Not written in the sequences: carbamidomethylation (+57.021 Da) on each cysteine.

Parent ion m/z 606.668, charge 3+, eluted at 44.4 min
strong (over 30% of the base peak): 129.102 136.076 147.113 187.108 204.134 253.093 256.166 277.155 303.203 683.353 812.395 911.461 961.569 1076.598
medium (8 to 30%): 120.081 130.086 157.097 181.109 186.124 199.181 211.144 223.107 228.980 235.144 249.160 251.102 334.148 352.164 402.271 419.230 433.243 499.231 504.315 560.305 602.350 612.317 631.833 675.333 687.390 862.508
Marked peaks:
Imm-Y	136.076
a2+	199.181
y5+	687.390
Match: ILDYVNADKVHVLYR (0.60)
Precursor neutral mass: 1816.982 Da
Further peaks fit a co-eluting peptide: HDVFLAEVVGK (2+, m/z 607.33): y1+ 147.113, y2+ 204.134, b2+ 253.093, y3+ 303.203, b3+ 352.164, y4+ 402.271, b4+ 499.231, y6+ 602.350, b5+ 612.317, b6+ 683.353, b7+ 812.395, y8+ 862.508, b8+ 911.461, y9+ 961.569, y10+ 1076.598

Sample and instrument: The sample: organism: Metallosphaera javensis; material: whole cells; treatment: none (host monoculture). Proteolysis: trypsin. Spectra were recorded on Orbitrap Exploris 480 using HCD fragmentation.